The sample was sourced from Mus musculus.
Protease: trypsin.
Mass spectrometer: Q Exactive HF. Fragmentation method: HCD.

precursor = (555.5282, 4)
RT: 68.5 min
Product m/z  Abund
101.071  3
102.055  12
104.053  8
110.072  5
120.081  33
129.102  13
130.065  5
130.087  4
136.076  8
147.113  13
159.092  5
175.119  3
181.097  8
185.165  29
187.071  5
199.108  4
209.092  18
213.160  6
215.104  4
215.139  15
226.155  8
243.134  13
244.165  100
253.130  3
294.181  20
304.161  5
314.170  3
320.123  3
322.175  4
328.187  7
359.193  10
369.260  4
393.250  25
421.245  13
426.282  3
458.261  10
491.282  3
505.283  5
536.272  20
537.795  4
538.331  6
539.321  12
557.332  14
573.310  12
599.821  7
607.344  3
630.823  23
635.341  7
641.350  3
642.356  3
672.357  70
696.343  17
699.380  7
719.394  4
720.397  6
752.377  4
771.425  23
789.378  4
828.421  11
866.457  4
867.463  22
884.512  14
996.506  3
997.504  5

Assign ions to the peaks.
| m/z | ion |
|---|---|
| 101.07 | Imm-Q |
| 102.06 | Imm-E |
| 104.05 | Imm-M |
| 120.08 | b2-NH3++ |
| 175.12 | y1 |
| 304.16 | y2 |
| 369.26 | b3 |
| 426.28 | b4 |
| 537.80 | y8++ |
| 573.31 | y9++ |
| 630.82 | y10++ |
| 642.36 | b6 |
| 696.34 | y11++ |
| 699.38 | b7 |
| 789.38 | y13++ |
| 828.42 | b8 |

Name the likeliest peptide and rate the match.
RVLGESGEMDALRIQMEER
Probability: 99%

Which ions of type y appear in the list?
y1, y2, y8, y9, y10, y11 and y13.

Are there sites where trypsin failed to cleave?
Number missed: 2, directly after R1 and R13.

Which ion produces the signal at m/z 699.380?
You are looking at b7 at m/z 699.380, which corresponds to the first 7 residues (RVLGESG), charge 1+.